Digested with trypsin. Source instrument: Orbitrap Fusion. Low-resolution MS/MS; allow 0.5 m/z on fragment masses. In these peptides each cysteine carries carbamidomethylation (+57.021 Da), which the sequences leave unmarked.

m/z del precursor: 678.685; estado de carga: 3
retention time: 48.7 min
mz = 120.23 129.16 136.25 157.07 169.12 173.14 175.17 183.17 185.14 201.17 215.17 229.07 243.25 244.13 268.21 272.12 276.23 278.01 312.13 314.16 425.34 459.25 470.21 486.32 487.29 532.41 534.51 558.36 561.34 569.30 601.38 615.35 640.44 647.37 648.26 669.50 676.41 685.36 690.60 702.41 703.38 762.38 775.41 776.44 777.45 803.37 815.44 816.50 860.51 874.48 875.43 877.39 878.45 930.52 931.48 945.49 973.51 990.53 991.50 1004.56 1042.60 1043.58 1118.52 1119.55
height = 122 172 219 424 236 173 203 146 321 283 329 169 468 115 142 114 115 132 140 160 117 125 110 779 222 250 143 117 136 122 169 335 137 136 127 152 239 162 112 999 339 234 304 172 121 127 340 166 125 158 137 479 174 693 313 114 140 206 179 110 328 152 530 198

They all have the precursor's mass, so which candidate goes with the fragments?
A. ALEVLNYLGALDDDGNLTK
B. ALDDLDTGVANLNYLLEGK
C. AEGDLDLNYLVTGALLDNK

Choose A, ALEVLNYLGALDDDGNLTK. Matched b and y ion counts: 12 for A, 2 for B and 7 for C.

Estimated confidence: 0.99
Fragment ions:
532.41,y5
647.37,y6
762.38,y7
877.39,y8
990.53,y9
1118.52,y11
185.14,b2
314.16,b3
640.44,b6
803.37,b7
973.51,b9
129.16,y1-H2O
685.36,b13-H2O 2+
157.07,a2
775.41,a7
878.45,y8 isotope
1119.55,y11 isotope